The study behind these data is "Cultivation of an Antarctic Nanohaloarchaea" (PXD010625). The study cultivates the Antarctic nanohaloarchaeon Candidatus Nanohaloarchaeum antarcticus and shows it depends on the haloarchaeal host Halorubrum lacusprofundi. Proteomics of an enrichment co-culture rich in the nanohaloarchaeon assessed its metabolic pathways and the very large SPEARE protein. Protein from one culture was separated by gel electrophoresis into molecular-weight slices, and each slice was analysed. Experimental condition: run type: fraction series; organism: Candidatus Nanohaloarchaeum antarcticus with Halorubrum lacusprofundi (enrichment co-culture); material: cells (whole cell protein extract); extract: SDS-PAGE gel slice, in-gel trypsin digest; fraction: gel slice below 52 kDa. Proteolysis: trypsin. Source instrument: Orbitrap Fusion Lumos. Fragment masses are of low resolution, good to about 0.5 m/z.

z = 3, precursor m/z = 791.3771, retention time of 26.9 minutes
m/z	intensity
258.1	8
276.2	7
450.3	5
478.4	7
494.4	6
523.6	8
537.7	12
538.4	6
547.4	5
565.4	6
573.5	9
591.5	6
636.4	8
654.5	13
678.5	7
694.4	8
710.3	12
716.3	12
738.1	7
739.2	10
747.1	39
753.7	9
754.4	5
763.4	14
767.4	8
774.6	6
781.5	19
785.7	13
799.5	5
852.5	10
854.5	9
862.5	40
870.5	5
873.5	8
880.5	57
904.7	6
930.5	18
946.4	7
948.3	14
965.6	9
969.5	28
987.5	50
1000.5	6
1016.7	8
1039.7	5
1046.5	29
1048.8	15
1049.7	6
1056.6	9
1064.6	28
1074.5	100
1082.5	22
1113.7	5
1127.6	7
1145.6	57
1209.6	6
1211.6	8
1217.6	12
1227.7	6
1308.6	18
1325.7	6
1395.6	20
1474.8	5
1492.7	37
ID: LLGGHSESVPSYASGGYYRDEK (99%)
Calculated monoisotopic mass: 2371.1081 Da
Error: +0.6 ppm
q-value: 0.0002
Fragment matches:
258.1	y2-H2O
276.2	y2
450.3	a5
478.4	b5
494.4	y8^2
537.7	y9^2
565.4	b6
573.5	y10^2
694.4	b7
710.3	y5
716.3	y20^3
747.1	y13^2
753.7	y21^3
763.4	b8-H2O
781.5	b8
785.7	prec-H2O^3
852.5	a9
862.5	b9-H2O
873.5	y6
880.5	b9
930.5	y7
948.3	y17^2
969.5	y8-H2O
987.5	y8
1016.7	y18^2
1046.5	b11-H2O
1048.8	b20^2
1056.6	y9-H2O
1064.6	b11
1074.5	y9
1113.7	b21^2
1127.6	y10-H2O
1145.6	y10
1209.6	b12-H2O
1227.7	b12
1308.6	y11
1395.6	y12
1474.8	y13-H2O
1492.7	y13